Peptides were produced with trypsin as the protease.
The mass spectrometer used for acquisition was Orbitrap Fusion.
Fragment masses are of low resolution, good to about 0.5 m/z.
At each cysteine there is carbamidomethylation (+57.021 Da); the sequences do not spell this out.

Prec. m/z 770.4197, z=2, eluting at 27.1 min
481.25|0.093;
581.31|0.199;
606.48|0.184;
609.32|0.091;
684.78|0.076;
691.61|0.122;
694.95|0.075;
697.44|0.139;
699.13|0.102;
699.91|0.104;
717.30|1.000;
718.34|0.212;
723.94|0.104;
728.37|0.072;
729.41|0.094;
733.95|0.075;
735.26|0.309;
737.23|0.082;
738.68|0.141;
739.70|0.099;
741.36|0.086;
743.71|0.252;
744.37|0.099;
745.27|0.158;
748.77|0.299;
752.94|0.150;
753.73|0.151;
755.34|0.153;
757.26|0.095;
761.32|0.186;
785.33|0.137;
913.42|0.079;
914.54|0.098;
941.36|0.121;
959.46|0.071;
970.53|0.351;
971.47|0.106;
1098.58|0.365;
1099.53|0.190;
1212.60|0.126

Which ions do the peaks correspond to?
481.25: b6-H2O; 581.31: y5; 606.48: y13^2+; 609.32: b8-H2O; 691.61: y15^2+; 697.44: b16^2+; 728.37: y6; 755.34: b10; 761.32: precursor-H2O^2+; 785.33: y7; 913.42: y9; 959.46: b12; 970.53: y10; 971.47: y10 isotope; 1098.58: y12; 1099.53: y12 isotope

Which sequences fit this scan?
SAGIIGAGGAGFPTHVK
Probability correct: 0.99

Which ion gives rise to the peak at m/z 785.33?
What appears at m/z 785.33 is y7, namely the last 7 residues (GFPTHVK), charge 1+.

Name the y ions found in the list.
y5, y6, y7, y9, y10, y12, y13 and y15.

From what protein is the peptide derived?
NADH dehydrogenase (B2M23_06195, A0AAC9W1Z3), residues 11 to 27; it is shared, with other genes numbering 1.

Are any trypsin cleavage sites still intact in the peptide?
No missed sites.